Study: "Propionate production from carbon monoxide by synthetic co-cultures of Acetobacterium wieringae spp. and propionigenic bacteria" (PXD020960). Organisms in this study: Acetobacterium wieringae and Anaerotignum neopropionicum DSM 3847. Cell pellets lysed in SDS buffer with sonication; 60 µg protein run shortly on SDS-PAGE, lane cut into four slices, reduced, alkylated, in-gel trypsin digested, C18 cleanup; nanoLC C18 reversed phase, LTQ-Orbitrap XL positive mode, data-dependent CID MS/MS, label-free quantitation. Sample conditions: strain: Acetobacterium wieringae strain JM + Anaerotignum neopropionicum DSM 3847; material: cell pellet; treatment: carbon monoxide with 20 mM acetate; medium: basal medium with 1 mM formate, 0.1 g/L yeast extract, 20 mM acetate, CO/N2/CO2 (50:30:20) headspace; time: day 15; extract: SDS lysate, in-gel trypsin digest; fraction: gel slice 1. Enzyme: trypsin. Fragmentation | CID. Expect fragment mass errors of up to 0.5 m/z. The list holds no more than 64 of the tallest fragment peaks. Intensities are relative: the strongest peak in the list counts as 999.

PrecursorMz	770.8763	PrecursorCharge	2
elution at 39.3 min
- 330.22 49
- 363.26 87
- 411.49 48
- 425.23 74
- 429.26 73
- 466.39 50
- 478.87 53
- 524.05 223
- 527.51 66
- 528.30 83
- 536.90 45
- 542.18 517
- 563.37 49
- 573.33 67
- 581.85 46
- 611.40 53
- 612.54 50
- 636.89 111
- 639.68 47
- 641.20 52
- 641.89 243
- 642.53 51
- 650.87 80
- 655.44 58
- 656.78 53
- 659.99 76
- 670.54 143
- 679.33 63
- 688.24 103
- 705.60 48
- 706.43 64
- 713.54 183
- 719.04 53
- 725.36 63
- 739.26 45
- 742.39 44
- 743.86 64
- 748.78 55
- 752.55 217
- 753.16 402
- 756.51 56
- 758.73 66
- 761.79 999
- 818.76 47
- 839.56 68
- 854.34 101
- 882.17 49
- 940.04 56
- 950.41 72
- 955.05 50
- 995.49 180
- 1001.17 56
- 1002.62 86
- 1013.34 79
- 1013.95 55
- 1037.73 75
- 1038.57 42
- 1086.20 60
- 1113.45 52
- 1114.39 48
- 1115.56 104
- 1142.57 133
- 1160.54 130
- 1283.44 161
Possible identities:
  EKGYLGHDIFGTGF (0.99)
Elemental formula: C72H101N17O21
Calculated monoisotopic mass: 1539.7358 Da
Precursor error: +1.5 ppm
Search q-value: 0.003
Protein: NADH-quinone oxidoreductase subunit NuoF (FXB42_01830, A0A5D0WX77)
Taxon: Acetobacterium wieringae
Cleavage: one end was not made by the enzyme
Peak identities: 528.30 y5 | 563.37 a5 | 573.33 b5-H2O | 641.20 y6 | 688.24 b13(2+) | 706.43 y13(2+) | 761.79 precursor-H2O(2+) | 950.41 y9 | 995.49 b9-H2O | 1013.34 b9 | 1142.57 b10-H2O | 1160.54 b10 | 1283.44 y12